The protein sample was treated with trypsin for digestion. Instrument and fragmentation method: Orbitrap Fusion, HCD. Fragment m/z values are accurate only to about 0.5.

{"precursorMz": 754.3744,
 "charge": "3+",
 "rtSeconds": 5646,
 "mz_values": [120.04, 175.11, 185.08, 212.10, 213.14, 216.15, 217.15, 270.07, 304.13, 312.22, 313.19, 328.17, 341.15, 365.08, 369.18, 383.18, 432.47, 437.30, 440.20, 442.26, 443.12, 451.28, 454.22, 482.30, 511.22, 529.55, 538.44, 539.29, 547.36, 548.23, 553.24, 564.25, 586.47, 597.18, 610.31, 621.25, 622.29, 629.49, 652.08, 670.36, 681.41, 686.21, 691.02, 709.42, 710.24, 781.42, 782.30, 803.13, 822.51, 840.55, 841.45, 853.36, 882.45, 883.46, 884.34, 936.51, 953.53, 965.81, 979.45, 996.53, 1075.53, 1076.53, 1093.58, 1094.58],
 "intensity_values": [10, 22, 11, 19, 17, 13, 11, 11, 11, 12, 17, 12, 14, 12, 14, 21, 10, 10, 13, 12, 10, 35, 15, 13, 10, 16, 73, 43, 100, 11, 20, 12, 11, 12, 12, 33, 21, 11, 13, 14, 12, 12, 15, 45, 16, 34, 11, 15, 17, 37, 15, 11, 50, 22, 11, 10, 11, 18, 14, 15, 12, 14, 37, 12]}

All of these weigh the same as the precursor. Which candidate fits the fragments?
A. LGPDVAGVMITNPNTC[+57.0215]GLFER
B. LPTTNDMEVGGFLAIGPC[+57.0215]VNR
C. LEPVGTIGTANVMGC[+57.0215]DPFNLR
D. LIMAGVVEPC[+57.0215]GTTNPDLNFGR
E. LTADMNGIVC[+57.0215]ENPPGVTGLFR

A = LGPDVAGVMITNPNTC[+57.0215]GLFER.

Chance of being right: 99%
Identified fragments: 175.11 y1, 304.13 y2, 451.28 y3, 564.25 y4, 621.25 y5, 781.42 y6, 882.45 y7, 996.53 y8, 1093.58 y9, 383.18 b4, 482.30 b5, 553.24 b6, 610.31 b7, 709.42 b8, 953.53 b10, 1075.53 y9-18, 1076.53 y9-17, 547.36 y9^2 or y4-17, 681.41 a8 or b14-18^2, 840.55 b9 or b17-18^2, 979.45 y8-17 or b19^2, 120.04 imm F, 710.24 b8 M+1, 782.30 y6 M+1, 883.46 y7 M+1, 1094.58 y9 M+1